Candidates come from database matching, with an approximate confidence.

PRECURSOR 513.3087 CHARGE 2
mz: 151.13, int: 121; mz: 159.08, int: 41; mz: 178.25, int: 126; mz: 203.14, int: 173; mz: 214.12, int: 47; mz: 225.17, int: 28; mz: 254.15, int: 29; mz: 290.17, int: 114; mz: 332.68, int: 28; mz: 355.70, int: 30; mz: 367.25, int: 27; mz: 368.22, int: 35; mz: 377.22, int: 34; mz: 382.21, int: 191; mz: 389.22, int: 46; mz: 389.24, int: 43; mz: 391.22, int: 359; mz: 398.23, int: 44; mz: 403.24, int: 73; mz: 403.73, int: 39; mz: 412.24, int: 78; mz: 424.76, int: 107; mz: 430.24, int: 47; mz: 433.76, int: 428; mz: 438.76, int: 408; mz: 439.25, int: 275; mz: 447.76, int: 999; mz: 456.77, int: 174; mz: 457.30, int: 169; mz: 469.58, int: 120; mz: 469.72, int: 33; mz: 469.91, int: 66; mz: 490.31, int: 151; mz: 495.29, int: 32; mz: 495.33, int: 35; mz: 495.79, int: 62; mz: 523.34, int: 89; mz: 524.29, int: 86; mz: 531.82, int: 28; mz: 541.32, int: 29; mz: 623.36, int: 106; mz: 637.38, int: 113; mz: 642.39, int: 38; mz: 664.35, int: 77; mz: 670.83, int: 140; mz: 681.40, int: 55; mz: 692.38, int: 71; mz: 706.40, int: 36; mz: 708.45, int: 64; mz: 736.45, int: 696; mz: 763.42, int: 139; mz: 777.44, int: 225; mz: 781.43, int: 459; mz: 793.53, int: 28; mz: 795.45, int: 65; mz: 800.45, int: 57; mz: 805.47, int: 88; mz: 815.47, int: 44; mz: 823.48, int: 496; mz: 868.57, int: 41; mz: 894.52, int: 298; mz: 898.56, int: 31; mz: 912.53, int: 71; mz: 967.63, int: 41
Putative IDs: {"IPRGVNVSAL": "99%"}
Mods: none; Chemical formula: C45H80N14O13; Monoisotopic mass: 1024.6029 Da; Cleavages seen: 8 of 9; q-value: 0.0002; Residues the ladder does not order: G4-V5
Peaks accounted for:
447.76: b9 2+
736.45: b7
823.48: b8
438.76: b9-H2O 2+
894.52: b9
439.25: b9-NH3 2+
456.77: y9 2+
203.14: y2
290.17: y3
637.38: b6
623.36: internal-PRGVNV
523.34: b5
805.47: b8-H2O
524.29: internal-PRGVN
412.24: b8 2+
403.24: b8-H2O 2+
912.53: y9
708.45: a7
214.12: internal-VN
815.47: y8
389.24: y4
159.08: internal-SA
403.73: b8-NH3 2+
367.25: b3

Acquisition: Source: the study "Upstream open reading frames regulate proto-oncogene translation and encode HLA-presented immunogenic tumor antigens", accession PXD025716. The sample was taken from Homo sapiens. Sample details: material: CD34-enriched hematopoietic progenitor cells from mobilized blood; clinical group: benign (no hematological malignancy); extract: HLA class I peptides (W6/32 immunoaffinity); method: nano-LC-MS/MS, Orbitrap Fusion Lumos, CID, positive. These are peptides measured without any protease digest. Which fragmentation method? CID.